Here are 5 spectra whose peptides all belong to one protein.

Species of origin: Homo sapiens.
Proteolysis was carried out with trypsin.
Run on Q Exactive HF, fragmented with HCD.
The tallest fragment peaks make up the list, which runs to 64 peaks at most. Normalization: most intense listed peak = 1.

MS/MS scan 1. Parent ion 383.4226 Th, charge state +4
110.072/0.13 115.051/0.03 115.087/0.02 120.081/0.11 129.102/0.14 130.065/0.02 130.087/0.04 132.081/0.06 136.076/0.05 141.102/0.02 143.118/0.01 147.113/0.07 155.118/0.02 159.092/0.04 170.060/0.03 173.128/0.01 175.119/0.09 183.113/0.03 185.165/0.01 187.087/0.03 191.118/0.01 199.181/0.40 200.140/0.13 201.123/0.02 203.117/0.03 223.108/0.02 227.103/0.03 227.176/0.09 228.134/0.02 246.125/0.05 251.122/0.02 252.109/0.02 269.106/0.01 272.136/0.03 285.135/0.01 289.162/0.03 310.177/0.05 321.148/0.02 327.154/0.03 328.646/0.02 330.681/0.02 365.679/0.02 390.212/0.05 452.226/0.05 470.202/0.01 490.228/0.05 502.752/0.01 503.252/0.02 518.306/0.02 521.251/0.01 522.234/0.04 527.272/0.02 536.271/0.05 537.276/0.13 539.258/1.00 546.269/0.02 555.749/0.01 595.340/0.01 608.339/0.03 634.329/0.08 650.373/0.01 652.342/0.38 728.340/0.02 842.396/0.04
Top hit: SWFMHNNSHTNR
Probability correct: 99%
Other candidates: n/a
Peak assignments:
m/z 110.072: immonium H
m/z 120.081: immonium F
m/z 159.092: immonium W
m/z 175.119: y(1)
m/z 246.125: a(2)
m/z 272.136: y(2)-NH3
m/z 289.162: y(2)
m/z 327.154: y(8)+++
m/z 390.212: y(3)
m/z 490.228: y(8)++
m/z 527.272: y(4)
m/z 555.749: y(9)++
m/z 728.340: y(6)
m/z 842.396: y(7)

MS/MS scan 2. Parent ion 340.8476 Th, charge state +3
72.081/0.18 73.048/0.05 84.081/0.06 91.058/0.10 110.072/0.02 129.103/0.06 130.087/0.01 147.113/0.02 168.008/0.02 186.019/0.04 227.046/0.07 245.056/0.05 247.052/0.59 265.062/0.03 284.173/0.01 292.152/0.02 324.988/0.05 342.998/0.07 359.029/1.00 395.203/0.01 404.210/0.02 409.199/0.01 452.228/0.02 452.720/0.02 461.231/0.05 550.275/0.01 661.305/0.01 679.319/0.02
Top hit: VNKEHEHK
Probability correct: 99%
Other candidates: n/a
Peak assignments:
m/z 72.081: immonium V
m/z 84.081: immonium K-NH3
m/z 110.072: immonium H
m/z 129.103: y(1)-H2O
m/z 130.087: y(1)-NH3
m/z 147.113: y(1)
m/z 284.173: y(2)
m/z 395.203: y(3)-H2O
m/z 404.210: y(6)++
m/z 452.228: y(7)-H2O++
m/z 452.720: y(7)-NH3++
m/z 461.231: y(7)++
m/z 550.275: y(4)
m/z 661.305: y(5)-H2O
m/z 679.319: y(5)

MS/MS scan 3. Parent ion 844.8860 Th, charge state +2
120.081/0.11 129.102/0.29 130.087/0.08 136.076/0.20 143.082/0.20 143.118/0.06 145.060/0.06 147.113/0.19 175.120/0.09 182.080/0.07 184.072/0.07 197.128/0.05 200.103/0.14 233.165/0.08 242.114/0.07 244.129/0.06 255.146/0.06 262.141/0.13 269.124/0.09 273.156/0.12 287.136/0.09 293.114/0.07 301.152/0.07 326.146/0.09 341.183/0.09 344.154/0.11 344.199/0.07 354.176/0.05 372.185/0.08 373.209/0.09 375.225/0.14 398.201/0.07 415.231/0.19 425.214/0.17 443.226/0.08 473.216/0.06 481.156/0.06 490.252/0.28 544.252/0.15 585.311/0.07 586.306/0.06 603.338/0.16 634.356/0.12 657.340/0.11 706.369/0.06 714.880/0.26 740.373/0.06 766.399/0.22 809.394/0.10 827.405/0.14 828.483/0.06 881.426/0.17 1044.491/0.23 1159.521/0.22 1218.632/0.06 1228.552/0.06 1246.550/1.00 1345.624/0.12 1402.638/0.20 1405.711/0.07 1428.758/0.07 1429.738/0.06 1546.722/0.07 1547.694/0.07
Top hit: AAGSGVSDYDYLDLDK
Probability correct: 99%
Other candidates: n/a
Peak assignments:
m/z 129.102: y(1)-H2O
m/z 130.087: y(1)-NH3
m/z 136.076: immonium Y
m/z 143.082: b(2)
m/z 145.060: internal GS
m/z 147.113: y(1)
m/z 200.103: b(3)
m/z 244.129: y(2)-H2O
m/z 262.141: y(2)
m/z 269.124: b(4)-H2O
m/z 287.136: b(4)
m/z 301.152: internal GSGV
m/z 326.146: b(5)-H2O
m/z 344.154: b(5)
m/z 375.225: y(3)
m/z 415.231: a(6)
m/z 425.214: b(6)-H2O
m/z 443.226: b(6)
m/z 481.156: internal SDYD
m/z 490.252: y(4)
m/z 586.306: y(5)-NH3
m/z 603.338: y(5)
m/z 766.399: y(6)
m/z 881.426: y(7)
m/z 1044.491: y(8)
m/z 1159.521: y(9)
m/z 1246.550: y(10)
m/z 1345.624: y(11)
m/z 1402.638: y(12)

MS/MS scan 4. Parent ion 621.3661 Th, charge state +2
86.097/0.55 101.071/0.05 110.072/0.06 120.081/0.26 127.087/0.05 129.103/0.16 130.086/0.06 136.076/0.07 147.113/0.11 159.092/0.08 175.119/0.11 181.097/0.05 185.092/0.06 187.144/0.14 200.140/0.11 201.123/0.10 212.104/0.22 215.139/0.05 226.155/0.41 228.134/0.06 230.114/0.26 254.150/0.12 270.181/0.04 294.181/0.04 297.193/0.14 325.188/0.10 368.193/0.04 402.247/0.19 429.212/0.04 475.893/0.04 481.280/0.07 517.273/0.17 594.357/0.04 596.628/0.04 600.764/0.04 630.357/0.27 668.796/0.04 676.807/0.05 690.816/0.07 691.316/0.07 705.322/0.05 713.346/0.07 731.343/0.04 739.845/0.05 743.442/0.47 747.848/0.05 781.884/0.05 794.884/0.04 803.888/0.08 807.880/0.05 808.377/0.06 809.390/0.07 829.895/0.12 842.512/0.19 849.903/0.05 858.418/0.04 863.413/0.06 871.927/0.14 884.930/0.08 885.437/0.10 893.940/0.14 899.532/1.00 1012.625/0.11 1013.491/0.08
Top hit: GATIGVLLDLNR
Probability correct: 99%
Other candidates: n/a
Peak assignments:
m/z 86.097: immonium L/I
m/z 101.071: a(2)
m/z 175.119: y(1)
m/z 187.144: internal TI-CO
m/z 200.140: internal LN-CO
m/z 212.104: b(3)-H2O
m/z 215.139: internal TI
m/z 228.134: internal LN
m/z 230.114: b(3)
m/z 270.181: internal IGV
m/z 325.188: b(4)-H2O
m/z 402.247: y(3)
m/z 481.280: b(6)-H2O
m/z 517.273: y(4)
m/z 594.357: b(7)-H2O
m/z 630.357: y(5)
m/z 743.442: y(6)
m/z 842.512: y(7)
m/z 899.532: y(8)
m/z 1012.625: y(9)

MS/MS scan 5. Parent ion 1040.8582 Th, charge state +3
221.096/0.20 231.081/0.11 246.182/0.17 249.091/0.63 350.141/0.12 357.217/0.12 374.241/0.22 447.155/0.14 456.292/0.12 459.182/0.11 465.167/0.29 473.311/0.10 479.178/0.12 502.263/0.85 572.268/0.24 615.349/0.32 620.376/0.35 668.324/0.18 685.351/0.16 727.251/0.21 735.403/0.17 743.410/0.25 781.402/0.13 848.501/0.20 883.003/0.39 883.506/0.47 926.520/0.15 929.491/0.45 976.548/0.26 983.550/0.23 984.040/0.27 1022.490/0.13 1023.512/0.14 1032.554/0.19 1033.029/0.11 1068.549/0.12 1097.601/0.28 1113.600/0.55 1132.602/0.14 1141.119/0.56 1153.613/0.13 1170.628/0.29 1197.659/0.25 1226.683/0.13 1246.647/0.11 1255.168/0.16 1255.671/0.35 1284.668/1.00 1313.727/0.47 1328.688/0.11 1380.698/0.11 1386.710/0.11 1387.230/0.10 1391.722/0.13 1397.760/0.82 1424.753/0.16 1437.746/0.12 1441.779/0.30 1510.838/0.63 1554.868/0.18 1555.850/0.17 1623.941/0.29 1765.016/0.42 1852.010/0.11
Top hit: M[Oxidation]TTDFDLSLDNSPLLQSIHQLDFVQVK
Probability correct: 99%
Other candidates: n/a
Peak assignments:
m/z 221.096: a(2)
m/z 231.081: b(2)-H2O
m/z 246.182: y(2)
m/z 249.091: b(2)
m/z 350.141: b(3)
m/z 357.217: y(3)-NH3
m/z 374.241: y(3)
m/z 447.155: b(4)-H2O
m/z 465.167: b(4)
m/z 473.311: y(4)
m/z 479.178: internal TDFD
m/z 620.376: y(5)
m/z 727.251: b(6)
m/z 735.403: y(6)
m/z 848.501: y(7)
m/z 883.003: y(15)++
m/z 883.506: y(15)++ isotope
m/z 926.520: y(16)++
m/z 976.548: y(8)
m/z 983.550: y(17)++
m/z 1032.554: y(18)-NH3++
m/z 1097.601: y(19)++
m/z 1113.600: y(9)
m/z 1132.602: y(20)-NH3++
m/z 1141.119: y(20)++
m/z 1197.659: y(21)++
m/z 1226.683: y(10)
m/z 1246.647: y(22)-NH3++
m/z 1255.168: y(22)++
m/z 1255.671: y(22)++ isotope
m/z 1313.727: y(11)
m/z 1328.688: y(23)++
m/z 1424.753: y(12)-NH3
m/z 1441.779: y(12)
m/z 1554.868: y(13)
m/z 1765.016: y(15)
m/z 1852.010: y(16)

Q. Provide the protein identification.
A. E3 ubiquitin-protein ligase TRIM9 (TRIM9, Q9C026).

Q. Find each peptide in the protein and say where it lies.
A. AAGSGVSDYDYLDLDK (52-67), VNKEHEHK (338-345), MTTDFDLSLDNSPLLQSIHQLDFVQVK (409-435), SWFMHNNSHTNR (625-636), GATIGVLLDLNR (644-655).

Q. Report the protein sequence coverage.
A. Coverage: 75 of 710 residues, 11%.